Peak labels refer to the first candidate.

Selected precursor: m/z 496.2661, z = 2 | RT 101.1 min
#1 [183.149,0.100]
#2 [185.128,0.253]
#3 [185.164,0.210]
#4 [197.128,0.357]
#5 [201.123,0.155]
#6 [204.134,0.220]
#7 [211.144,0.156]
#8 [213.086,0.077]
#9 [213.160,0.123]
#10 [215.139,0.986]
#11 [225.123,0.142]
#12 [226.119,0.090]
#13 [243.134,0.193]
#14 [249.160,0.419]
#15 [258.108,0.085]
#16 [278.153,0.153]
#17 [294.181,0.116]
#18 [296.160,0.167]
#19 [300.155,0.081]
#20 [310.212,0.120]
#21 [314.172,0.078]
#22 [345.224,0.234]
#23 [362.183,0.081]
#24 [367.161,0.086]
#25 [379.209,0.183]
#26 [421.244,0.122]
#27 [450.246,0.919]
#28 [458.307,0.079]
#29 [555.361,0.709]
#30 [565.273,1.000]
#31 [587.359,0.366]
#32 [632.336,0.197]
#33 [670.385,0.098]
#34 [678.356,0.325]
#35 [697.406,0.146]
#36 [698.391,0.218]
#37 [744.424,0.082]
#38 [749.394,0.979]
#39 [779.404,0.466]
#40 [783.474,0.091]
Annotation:
379.209,y(3)+
450.246,y(4)+
565.273,y(5)+
678.356,y(6)+
749.394,y(7)+
243.134,b(2)+
314.172,b(3)+
362.183,y(3)-NH3+
225.123,b(2)-H2O+
296.160,b(3)-H2O+
215.139,a(2)+
300.155,int. ALD
Candidate: EIALDAGFR (0.99)
Mods: none
Elemental formula: C44H70N12O14
Calculated monoisotopic mass: 990.5134 Da
Intensity explained: 48%
Cleavages seen: 5 of 8
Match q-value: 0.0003
Protein: Lipoyl synthase (lipA, Q8KDH2)
Position in protein: 258-266
Species: Chlorobaculum tepidum
Stretches of unproven order: E1-I2, G7-R9
Likely co-fragmented peptide: LAM(+15.99)EDKLDPIIGR (3+), giving b(2)+ 185.128, y(3)+ 345.224, y(4)+ 458.307, y(5)+ 555.361, y(6)+ 670.385, y(7)+ 783.474

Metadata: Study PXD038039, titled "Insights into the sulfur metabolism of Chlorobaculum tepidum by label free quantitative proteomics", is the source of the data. Origin (species): Chlorobaculum tepidum TLS. The sample: material: whole cell lysate; time: 20 hours post incubation. Proteins were proteolysed with trypsin. Method used for fragmentation: HCD.